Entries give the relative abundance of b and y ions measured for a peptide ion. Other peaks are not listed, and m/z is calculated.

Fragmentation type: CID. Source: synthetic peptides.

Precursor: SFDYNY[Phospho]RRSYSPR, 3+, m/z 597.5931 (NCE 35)
-----
- 235.11 | 7 b2,
- 272.17 | 4 y2,
- 350.13 | 9 b3,
- 359.20 | 4 y3,
- 383.20 | 4 y6^2+,
- 461.25 | 4 y7^2+,
- 513.69 | 9 b7^2+,
- 522.27 | 6 y4,
- 582.77 | 17 y8^2+,
- 591.74 | 70 b8^2+,
- 609.30 | 13 y5,
- 635.26 | 2 b9^2+,
- 639.79 | 24 y9^2+,
- 716.79 | 4 b10^2+,
- 721.32 | 39 y10^2+,
- 760.30 | 7 b11^2+,
- 778.84 | 100 y11^2+,
- 808.83 | 4 b12^2+,
- 852.37 | 4 y12^2+
-----

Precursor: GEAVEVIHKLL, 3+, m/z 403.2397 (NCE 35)
-----
- 187.07 | 12 b2,
- 245.19 | 1 y2,
- 258.11 | 2 b3,
- 426.27 | 3 y7^2+,
- 475.81 | 14 y8^2+,
- 511.32 | 100 y9^2+
-----

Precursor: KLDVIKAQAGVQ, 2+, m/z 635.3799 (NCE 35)
-----
- 242.19 | 9 b2,
- 246.14 | 4 y2,
- 303.17 | 2 y3,
- 357.21 | 19 b3,
- 374.20 | 11 y4,
- 407.74 | 5 y8^2+,
- 448.78 | 5 b8^2+,
- 456.28 | 29 b4,
- 457.28 | 9 y9^2+,
- 484.30 | 7 b9^2+,
- 502.26 | 15 y5,
- 512.81 | 8 b10^2+,
- 514.79 | 5 y10^2+,
- 562.35 | 100 b11^2+,
- 569.37 | 79 b5,
- 571.33 | 21 y11^2+,
- 573.30 | 21 y6,
- 697.46 | 14 b6,
- 701.39 | 39 y7,
- 768.50 | 12 b7,
- 814.48 | 41 y8,
- 896.56 | 28 b8,
- 913.55 | 41 y9,
- 967.59 | 20 b9,
- 1024.61 | 12 b10,
- 1028.57 | 46 y10,
- 1123.68 | 57 b11,
- 1141.66 | 43 y11
-----

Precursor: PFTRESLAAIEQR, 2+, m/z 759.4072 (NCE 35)
-----
- 245.13 | 1 b2,
- 303.18 | 55 y2,
- 344.19 | 2 y6^2+,
- 346.18 | 6 b3,
- 400.73 | 1 y7^2+,
- 432.22 | 10 y3,
- 444.25 | 4 y8^2+,
- 451.74 | 1 b8^2+,
- 487.26 | 8 b9^2+,
- 502.28 | 14 b4,
- 543.80 | 4 b10^2+,
- 545.30 | 5 y4,
- 586.82 | 10 y10^2+,
- 608.32 | 1 b11^2+,
- 616.34 | 12 y5,
- 631.32 | 18 b5,
- 637.35 | 12 y11^2+,
- 672.35 | 6 b12^2+,
- 687.38 | 22 y6,
- 710.88 | 25 y12^2+,
- 718.35 | 15 b6,
- 800.46 | 9 y7,
- 831.44 | 12 b7,
- 887.49 | 24 y8,
- 902.47 | 19 b8,
- 973.51 | 26 b9,
- 1016.54 | 25 y9,
- 1086.59 | 27 b10,
- 1172.64 | 2 y10,
- 1215.64 | 100 b11,
- 1273.69 | 1 y11,
- 1343.70 | 14 b12
-----

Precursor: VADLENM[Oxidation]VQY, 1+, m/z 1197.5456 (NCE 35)
-----
- 409.21 | 1 y3,
- 528.27 | 3 b5,
- 556.24 | 4 y4,
- 642.31 | 8 b6,
- 670.29 | 15 y5,
- 789.34 | 34 b7,
- 799.33 | 5 y6,
- 888.41 | 73 b8,
- 912.41 | 7 y7,
- 1016.47 | 100 b9,
- 1027.44 | 7 y8,
- 1098.48 | 3 y9
-----

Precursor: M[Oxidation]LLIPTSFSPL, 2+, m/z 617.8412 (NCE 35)
-----
- 229.15 | 23 y2,
- 261.13 | 3 b2,
- 316.19 | 14 y3,
- 374.21 | 16 b3,
- 463.26 | 3 y4,
- 487.29 | 76 b4,
- 550.29 | 5 y5,
- 584.35 | 1 b5,
- 651.33 | 1 y6,
- 685.40 | 4 b6,
- 748.39 | 100 y7,
- 772.43 | 3 b7,
- 861.47 | 6 y8,
- 919.50 | 13 b8,
- 974.56 | 1 y9,
- 1006.53 | 42 b9
-----

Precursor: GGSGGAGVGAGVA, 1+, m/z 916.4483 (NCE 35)
-----
- 374.20 | 2 y5,
- 473.27 | 4 y6,
- 530.29 | 13 y7,
- 543.25 | 15 b8,
- 600.27 | 4 b9,
- 601.33 | 4 y8,
- 658.35 | 6 y9,
- 671.31 | 17 b10,
- 715.37 | 6 y10,
- 728.33 | 19 b11,
- 802.41 | 6 y11,
- 827.40 | 100 b12,
- 859.43 | 2 y12
-----

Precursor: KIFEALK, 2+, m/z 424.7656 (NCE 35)
-----
- 147.11 | 4 y1,
- 242.19 | 37 b2,
- 260.20 | 3 y2,
- 295.17 | 2 b5^2+,
- 331.23 | 3 y3,
- 360.72 | 1 y6^2+,
- 389.25 | 17 b3,
- 518.30 | 1 b4,
- 589.33 | 3 b5,
- 607.34 | 100 y5,
- 702.42 | 4 b6
-----

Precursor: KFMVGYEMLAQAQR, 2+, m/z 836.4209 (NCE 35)
-----
- 276.17 | 3 b2,
- 303.18 | 3 y2,
- 374.21 | 8 y3,
- 407.21 | 6 b3,
- 502.27 | 15 y4,
- 506.28 | 16 b4,
- 563.30 | 5 b5,
- 573.31 | 33 y5,
- 583.78 | 1 y10^2+,
- 633.32 | 3 y11^2+,
- 686.39 | 25 y6,
- 698.84 | 5 y12^2+,
- 726.36 | 16 b6,
- 749.37 | 2 b13^2+,
- 772.37 | 9 y13^2+,
- 817.43 | 33 y7,
- 855.41 | 9 b7,
- 946.48 | 37 y8,
- 986.45 | 10 b8,
- 1099.53 | 17 b9,
- 1109.54 | 24 y9,
- 1166.56 | 100 y10,
- 1170.57 | 15 b10,
- 1265.63 | 38 y11,
- 1298.63 | 10 b11,
- 1369.66 | 4 b12,
- 1396.67 | 33 y12,
- 1497.72 | 6 b13,
- 1543.74 | 16 y13
-----

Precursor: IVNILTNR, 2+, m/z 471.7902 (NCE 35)
-----
- 175.12 | 3 y1,
- 213.16 | 30 b2,
- 289.16 | 10 y2,
- 327.20 | 24 b3,
- 365.71 | 8 y6^2+,
- 390.21 | 44 y3,
- 415.25 | 3 y7^2+,
- 440.29 | 36 b4,
- 503.29 | 71 y4,
- 553.37 | 21 b5,
- 616.38 | 17 y5,
- 654.42 | 5 b6,
- 730.42 | 100 y6,
- 829.49 | 3 y7
-----

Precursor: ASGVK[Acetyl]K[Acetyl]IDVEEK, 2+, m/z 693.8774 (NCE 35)
-----
- 216.10 | 2 b3,
- 276.16 | 12 y2,
- 315.17 | 13 b4,
- 328.19 | 1 b6^2+,
- 405.20 | 28 y3,
- 485.27 | 21 b5,
- 504.27 | 31 y4,
- 536.80 | 44 y8^2+,
- 586.33 | 20 y9^2+,
- 614.84 | 40 y10^2+,
- 619.29 | 89 y5,
- 620.82 | 2 b11^2+,
- 655.38 | 38 b6,
- 658.36 | 12 y11^2+,
- 732.38 | 65 y6,
- 768.46 | 42 b7,
- 883.49 | 20 b8,
- 902.48 | 100 y7,
- 982.56 | 37 b9,
- 1072.59 | 75 y8,
- 1111.60 | 19 b10,
- 1171.66 | 1 y9,
- 1228.68 | 4 y10,
- 1240.64 | 17 b11
-----

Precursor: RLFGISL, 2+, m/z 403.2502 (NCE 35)
-----
- 132.10 | 12 y1,
- 219.13 | 72 y2,
- 270.19 | 4 b2,
- 337.70 | 7 b6^2+,
- 389.24 | 3 y4,
- 417.26 | 3 b3,
- 474.28 | 1 b4,
- 536.31 | 6 y5,
- 587.37 | 100 b5,
- 674.40 | 37 b6
-----